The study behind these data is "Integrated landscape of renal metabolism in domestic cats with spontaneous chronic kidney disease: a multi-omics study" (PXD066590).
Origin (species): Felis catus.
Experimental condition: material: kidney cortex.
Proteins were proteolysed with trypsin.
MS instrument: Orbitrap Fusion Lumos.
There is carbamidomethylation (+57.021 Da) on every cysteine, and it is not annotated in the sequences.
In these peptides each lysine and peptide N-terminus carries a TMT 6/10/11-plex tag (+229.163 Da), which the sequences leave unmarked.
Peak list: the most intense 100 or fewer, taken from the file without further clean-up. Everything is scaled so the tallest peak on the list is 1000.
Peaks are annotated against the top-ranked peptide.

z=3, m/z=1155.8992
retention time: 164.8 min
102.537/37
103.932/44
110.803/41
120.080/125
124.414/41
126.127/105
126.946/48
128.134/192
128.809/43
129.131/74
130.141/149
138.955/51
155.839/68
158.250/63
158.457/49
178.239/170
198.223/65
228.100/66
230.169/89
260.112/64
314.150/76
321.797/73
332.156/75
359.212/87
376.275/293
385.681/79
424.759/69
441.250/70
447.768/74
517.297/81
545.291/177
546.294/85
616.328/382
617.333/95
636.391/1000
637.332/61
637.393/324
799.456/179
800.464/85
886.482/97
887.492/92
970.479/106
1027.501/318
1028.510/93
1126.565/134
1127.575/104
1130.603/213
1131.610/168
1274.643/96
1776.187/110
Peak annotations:
m/z 376.275: y_1+ +K
m/z 636.391: y_3+ +PY
m/z 799.456: y_4+ +Y
m/z 886.482: y_5+ +S
m/z 1130.603: y_7+ +PF
m/z 359.212: b_1+ +E
m/z 545.291: b_2+ +W
m/z 616.328: b_3+ +A
m/z 970.479: b_7+
m/z 1027.501: b_8+ +G
m/z 1126.565: b_9+ +V
m/z 517.297: a_2+
m/z 120.080: imm(F)
m/z 230.169: tag ion
m/z 126.127: reporter
m/z 128.134: reporter
m/z 129.131: reporter
m/z 130.141: reporter
m/z 546.294: b_2+ iso1
m/z 617.333: b_3+ iso1
m/z 637.393: y_3+ iso1
m/z 800.464: y_4+ iso1
m/z 887.492: y_5+ iso1
m/z 1028.510: b_8+ iso1
m/z 1127.575: b_9+ iso1
m/z 1131.610: y_7+ iso1
Ranking:
- EWAPGAEGVFLTGDFNDWNPFSYPYK (confidence 90%)
Formula: C160[13C]8H227N33[15N]2O45
Precursor mass error: -0.0 ppm
Neutral mass: 3464.676 Da